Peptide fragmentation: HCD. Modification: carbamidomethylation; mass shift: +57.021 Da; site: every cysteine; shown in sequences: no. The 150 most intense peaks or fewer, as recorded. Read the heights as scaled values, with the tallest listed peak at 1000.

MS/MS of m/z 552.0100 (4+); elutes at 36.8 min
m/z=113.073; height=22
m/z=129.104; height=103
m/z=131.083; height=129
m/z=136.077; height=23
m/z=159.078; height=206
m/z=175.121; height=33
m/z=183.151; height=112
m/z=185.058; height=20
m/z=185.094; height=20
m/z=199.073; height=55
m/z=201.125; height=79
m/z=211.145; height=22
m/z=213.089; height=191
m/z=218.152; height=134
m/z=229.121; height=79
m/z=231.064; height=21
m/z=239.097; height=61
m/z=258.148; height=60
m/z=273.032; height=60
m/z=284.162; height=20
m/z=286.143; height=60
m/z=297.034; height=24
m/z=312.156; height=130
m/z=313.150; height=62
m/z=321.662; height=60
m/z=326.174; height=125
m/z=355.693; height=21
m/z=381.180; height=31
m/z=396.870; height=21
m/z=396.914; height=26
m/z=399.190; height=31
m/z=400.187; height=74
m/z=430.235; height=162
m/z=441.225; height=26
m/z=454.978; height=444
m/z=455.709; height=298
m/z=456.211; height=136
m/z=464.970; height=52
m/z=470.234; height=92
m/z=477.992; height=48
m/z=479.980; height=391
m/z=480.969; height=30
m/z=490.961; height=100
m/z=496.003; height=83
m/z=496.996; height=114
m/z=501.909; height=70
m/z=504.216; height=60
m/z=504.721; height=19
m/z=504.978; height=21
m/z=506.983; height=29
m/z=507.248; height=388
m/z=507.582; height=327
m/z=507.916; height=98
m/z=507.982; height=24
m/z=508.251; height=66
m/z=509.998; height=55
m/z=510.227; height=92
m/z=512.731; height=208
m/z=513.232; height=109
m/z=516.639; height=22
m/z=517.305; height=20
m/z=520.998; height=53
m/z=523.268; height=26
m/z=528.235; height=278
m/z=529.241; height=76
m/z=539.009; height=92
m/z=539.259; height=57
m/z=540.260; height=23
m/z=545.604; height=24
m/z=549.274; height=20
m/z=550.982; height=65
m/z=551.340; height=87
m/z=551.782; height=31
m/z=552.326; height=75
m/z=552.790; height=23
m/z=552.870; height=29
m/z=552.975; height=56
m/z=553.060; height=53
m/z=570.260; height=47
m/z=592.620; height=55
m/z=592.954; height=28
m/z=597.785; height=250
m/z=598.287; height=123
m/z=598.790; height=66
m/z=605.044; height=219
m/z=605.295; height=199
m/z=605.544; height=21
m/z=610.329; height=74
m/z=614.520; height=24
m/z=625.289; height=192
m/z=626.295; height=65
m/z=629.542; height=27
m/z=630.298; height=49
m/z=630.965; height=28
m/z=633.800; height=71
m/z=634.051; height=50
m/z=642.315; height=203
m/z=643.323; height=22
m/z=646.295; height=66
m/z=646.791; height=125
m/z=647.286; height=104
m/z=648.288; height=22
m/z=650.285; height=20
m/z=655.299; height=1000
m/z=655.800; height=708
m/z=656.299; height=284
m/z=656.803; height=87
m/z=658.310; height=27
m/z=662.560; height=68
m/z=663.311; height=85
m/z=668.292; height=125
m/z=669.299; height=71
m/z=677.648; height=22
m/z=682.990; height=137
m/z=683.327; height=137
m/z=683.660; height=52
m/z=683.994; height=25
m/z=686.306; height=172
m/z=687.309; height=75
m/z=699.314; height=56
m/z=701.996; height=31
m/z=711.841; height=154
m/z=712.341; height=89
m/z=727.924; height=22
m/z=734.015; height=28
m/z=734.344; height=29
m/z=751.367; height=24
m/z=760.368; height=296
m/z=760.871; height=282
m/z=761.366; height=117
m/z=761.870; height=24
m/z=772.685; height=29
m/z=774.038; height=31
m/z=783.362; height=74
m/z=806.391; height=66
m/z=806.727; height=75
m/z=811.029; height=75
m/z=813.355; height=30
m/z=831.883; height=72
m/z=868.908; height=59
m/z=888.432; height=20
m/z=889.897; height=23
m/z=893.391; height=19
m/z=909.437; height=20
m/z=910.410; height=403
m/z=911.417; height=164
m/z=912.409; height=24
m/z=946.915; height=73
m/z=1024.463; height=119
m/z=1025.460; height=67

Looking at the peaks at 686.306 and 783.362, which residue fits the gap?
Difference 97.056, in line with proline (P) (residue mass 97.053).

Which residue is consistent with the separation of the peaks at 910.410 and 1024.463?
A difference of 114.053 is observed; it matches asparagine (N), residue mass 114.043.

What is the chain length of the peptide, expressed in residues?
Residue count: 20.

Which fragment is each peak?
175.121 → y1 +R
441.225 → y3 +EH
699.314 → y5 +EE
813.355 → y6 +N
910.410 → y7 +P
455.709 → y7^2
1024.463 → y8 +N
512.731 → y8^2
597.785 → y10^2 +GL
655.299 → y11^2 +D
711.841 → y12^2 +I
760.368 → y13^2 +P
507.248 → y13^3
682.990 → y18^3
159.078 → b2 +AS
470.234 → b5 +PDV
686.306 → b7 +SE
783.362 → b8 +P
893.391 → y7-17
504.216 → y8-17^2
646.295 → y11-18^2
646.791 → y11-17^2
751.367 → y13-18^2
909.437 → y16-17^2
668.292 → b7-18
131.083 → a2
658.310 → a7
183.151 → int. PI-28
185.094 → int. SP
201.125 → int. ID-28
211.145 → int. PI
213.089 → int. PD
229.121 → int. ID
286.143 → int. IDG
326.174 → int. PID
399.190 → int. SPDV
400.187 → int. DGLN
528.235 → int. PDVSE
610.329 → int. PIDGLN
625.289 → int. PDVSEP
456.211 → y7^2 isotope
504.721 → y8-17^2 isotope
507.582 → y13^3 isotope
507.916 → y13^3 2nd isotope
508.251 → y13^3 3rd isotope
513.232 → y8^2 isotope
529.241 → int. PDVSE isotope
598.287 → y10^2 isotope
598.790 → y10^2 2nd isotope
626.295 → int. PDVSEP isotope
655.800 → y11^2 isotope
656.299 → y11^2 2nd isotope
656.803 → y11^2 3rd isotope
669.299 → b7-18 isotope
683.327 → y18^3 isotope
683.660 → y18^3 2nd isotope
683.994 → y18^3 3rd isotope
687.309 → b7 isotope
712.341 → y12^2 isotope
760.871 → y13^2 isotope
761.366 → y13^2 2nd isotope
761.870 → y13^2 3rd isotope
911.417 → y7 isotope
1025.460 → y8 isotope

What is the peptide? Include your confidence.
ASPDVSEPIDGLNPNEEEHR
Posterior probability: 99%

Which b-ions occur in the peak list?
b2, b5, b7 and b8.

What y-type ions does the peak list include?
y1, y3, y5, y6, y7, y8, y10, y11, y12, y13 and y18.

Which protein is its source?
Platelet glycoprotein 4 (CD36, P16671), residues 349 to 368.

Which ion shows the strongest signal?
The signal at m/z 655.299 corresponds to y11^2, namely the last 11 residues (DGLNPNEEEHR), charge 2+.